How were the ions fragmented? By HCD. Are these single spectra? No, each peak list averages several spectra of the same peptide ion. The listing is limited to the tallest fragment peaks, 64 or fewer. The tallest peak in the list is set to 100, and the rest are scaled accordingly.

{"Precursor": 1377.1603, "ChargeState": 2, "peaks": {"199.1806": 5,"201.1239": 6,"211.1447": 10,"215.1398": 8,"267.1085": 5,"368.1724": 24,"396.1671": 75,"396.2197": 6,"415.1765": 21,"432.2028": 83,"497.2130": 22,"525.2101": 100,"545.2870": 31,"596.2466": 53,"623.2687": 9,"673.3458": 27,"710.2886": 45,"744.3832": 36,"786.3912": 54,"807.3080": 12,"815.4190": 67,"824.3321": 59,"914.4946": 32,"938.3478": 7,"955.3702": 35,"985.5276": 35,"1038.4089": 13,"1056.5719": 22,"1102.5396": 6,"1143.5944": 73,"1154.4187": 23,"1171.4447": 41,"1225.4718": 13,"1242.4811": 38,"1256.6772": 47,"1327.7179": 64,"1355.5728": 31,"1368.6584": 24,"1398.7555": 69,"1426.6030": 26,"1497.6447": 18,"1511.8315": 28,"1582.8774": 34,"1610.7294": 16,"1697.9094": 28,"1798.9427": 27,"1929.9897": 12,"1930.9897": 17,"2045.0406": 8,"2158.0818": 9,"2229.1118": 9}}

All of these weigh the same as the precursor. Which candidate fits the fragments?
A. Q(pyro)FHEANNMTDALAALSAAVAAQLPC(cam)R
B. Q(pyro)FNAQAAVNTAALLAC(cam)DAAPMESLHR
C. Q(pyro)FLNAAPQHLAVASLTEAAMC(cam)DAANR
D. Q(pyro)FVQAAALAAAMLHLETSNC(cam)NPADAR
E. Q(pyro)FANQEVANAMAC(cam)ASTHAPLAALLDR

Best fit: A
Matched b and y ions stand at 31 for A, 0 for B, 0 for C, 0 for D and 1 for E.

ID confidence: 99%
Identified fragments: 201.1239 = internal LS, 211.1447 = internal LP, 267.1085 = internal HE, 368.1724 = a3, 396.1671 = b3, 415.1765 = y3-NH3, 432.2028 = y3, 497.2130 = a4, 525.2101 = b4, 545.2870 = y4, 596.2466 = b5, 673.3458 = y5, 710.2886 = b6, 744.3832 = y6, 807.3080 = b7-NH3, 815.4190 = y7, 824.3321 = b7, 914.4946 = y8, 938.3478 = b8-NH3, 955.3702 = b8, 985.5276 = y9, 1038.4089 = b9-H2O, 1056.5719 = y10, 1143.5944 = y11, 1154.4187 = b10-NH3, 1171.4447 = b10, 1242.4811 = b11, 1256.6772 = y12, 1327.7179 = y13, 1355.5728 = b12, 1368.6584 = p-NH3^2+, 1398.7555 = y14, 1426.6030 = b13, 1497.6447 = b14, 1511.8315 = y15, 1582.8774 = y16, 1610.7294 = b15, 1697.9094 = y17, 1798.9427 = y18, 1929.9897 = y19, 1930.9897 = y19 M+1, 2158.0818 = y21, 2229.1118 = y22